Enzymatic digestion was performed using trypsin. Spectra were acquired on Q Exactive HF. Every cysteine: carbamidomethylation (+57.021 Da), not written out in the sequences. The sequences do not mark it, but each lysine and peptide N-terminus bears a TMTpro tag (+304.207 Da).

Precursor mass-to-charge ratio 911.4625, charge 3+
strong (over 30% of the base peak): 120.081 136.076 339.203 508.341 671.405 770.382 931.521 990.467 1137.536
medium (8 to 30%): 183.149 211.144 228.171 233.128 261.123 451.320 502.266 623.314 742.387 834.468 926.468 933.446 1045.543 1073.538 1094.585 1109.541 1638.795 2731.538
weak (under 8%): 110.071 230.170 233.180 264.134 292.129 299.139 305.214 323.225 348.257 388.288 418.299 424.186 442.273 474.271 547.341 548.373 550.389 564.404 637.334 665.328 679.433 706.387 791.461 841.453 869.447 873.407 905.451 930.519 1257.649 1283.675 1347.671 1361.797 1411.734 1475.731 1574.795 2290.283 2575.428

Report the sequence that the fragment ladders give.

Taking the precursor at m/z 911.4625 with its charge of 3+, we get a neutral mass of 2731.366 Da.

The y-ion series, read from the C-terminus, with a start of 19.018 (water plus a proton):
y1 451.320: +432.302 = K(+304.21)
y2 508.341: +57.021 = G
y3 671.405: +163.064 = Y
y4 834.468: +163.063 = Y
y5 931.521: +97.053 = P
y6 1094.585: +163.064 = Y
y7 1257.649: +163.064 = Y
Remaining mass between the last y ion and MH+: 1474.72 = an unresolved gap

b ions, from the N-terminus, starting at a proton (1.007):
b ion 623.314: +622.307 = an unresolved gap
b ion 770.382: +147.068 = F
b ion 933.446: +163.064 = Y
b ion 990.467: +57.021 = G
b ion 1137.536: +147.069 = F
b ion 1347.671: +210.135 = a gap that fits L/I + P (order open)
b ion 1475.731: +128.060 = Q
b ion 1638.795: +163.064 = Y

Putting the steps together: [622.307 Da]FYGF[210.135 Da]QYYPYYGK. This is not a full sequence.

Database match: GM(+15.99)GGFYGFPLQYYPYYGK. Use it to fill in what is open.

622.307: (+304.21)-GM(+15.99)GG, 622.307 by calculation
210.135: PL, 210.137 by calculation
The whole peptide comes to 2731.364 Da, against 2731.366 measured.

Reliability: near certain
Ion assignments: 451.320 -> y1; 508.341 -> y2; 671.405 -> y3; 834.468 -> y4; 931.521 -> y5; 1094.585 -> y6; 1257.649 -> y7; 623.314 -> b4; 770.382 -> b5; 933.446 -> b6; 990.467 -> b7; 1137.536 -> b8; 1347.671 -> b10; 1475.731 -> b11; 1638.795 -> b12; 706.387 -> b5-CH4SO; 869.447 -> b6-CH4SO; 926.468 -> b7-CH4SO; 1073.538 -> b8-CH4SO; 1283.675 -> b10-CH4SO; 1411.734 -> b11-CH4SO; 1574.795 -> b12-CH4SO; 742.387 -> a5; 1109.541 -> a8; 905.451 -> prec-H2O+++; 183.149 -> int. PL-CO; 211.144 -> int. PL; 233.128 -> int. YP-CO; 261.123 -> int. YP; 264.134 -> int. QY-CO; 292.129 -> int. QY; 339.203 -> int. PLQ; 424.186 -> int. YYP; 502.266 -> int. PLQY; 665.328 -> int. PLQYY; 120.081 -> imm(F); 136.076 -> imm(Y); 305.214 -> whole tag